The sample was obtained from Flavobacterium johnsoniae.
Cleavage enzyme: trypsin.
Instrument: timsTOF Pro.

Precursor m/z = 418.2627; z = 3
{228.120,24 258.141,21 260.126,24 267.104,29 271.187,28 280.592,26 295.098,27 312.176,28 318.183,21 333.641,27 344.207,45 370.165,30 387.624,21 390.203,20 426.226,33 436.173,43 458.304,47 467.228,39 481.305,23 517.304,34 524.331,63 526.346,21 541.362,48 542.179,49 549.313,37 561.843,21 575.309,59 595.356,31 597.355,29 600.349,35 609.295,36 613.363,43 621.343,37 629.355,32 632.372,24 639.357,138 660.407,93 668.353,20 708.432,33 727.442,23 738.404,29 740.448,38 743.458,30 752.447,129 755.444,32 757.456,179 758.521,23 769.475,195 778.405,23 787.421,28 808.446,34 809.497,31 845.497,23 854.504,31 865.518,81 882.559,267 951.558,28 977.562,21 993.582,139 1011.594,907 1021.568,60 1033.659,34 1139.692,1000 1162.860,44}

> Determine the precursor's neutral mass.
Subtract 1.00728 from the m/z and multiply the result by 3: 1251.766 Da.

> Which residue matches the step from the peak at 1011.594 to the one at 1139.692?
For a gap of 128.098, the match is lysine (K), with residue mass 128.095.

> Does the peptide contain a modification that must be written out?
None.

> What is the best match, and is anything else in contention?
IKELLDRPIR (0.99)

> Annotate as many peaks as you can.
271.187 y(4)++ | 524.331 y(4)-NH3 | 541.362 y(4) | 561.843 y(9)-NH3++ | 639.357 y(5)-NH3 | 752.447 y(6)-NH3 | 769.475 y(6) | 865.518 y(7)-NH3 | 882.559 y(7) | 993.582 y(8)-H2O | 1011.594 y(8) | 1139.692 y(9)

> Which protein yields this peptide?
Nicotinamide-nucleotide adenylyltransferase, NadR type (SAMN05444388_101345, A0A1M5GBS0), residues 558 to 567.

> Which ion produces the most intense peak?
The signal at m/z 1139.692 is annotated y(9): the last 9 residues (KELLDRPIR), charge 1+.

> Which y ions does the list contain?
y4, y6, y7, y8 and y9.

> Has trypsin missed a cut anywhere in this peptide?
The enzyme failed to cut after K2, giving a count of 1.